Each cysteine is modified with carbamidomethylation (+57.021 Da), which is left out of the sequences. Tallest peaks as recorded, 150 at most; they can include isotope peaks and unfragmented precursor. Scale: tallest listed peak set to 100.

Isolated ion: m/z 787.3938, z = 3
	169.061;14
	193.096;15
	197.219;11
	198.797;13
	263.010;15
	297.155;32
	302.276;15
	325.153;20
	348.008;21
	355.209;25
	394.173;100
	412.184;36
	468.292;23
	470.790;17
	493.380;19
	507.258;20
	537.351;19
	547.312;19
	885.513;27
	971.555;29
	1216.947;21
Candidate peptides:
1) AN[Ammonia-loss]GVSLIFCEEDAYLNILHAK | toss-up
Neutral mass: 2359.160 Da
Explained peaks: b2 at 169.06, a4 at 297.16, b4 at 325.15, y3 at 355.21, b5-H2O at 394.17, b5 at 412.18, y4 at 468.29, b6-H2O at 507.26, y8 at 971.56

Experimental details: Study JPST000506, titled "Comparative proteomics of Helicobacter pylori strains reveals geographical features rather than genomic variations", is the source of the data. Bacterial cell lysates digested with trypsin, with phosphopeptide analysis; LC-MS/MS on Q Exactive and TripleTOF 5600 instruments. Experimental condition: organism: Helicobacter pylori. Protein cleavage by trypsin.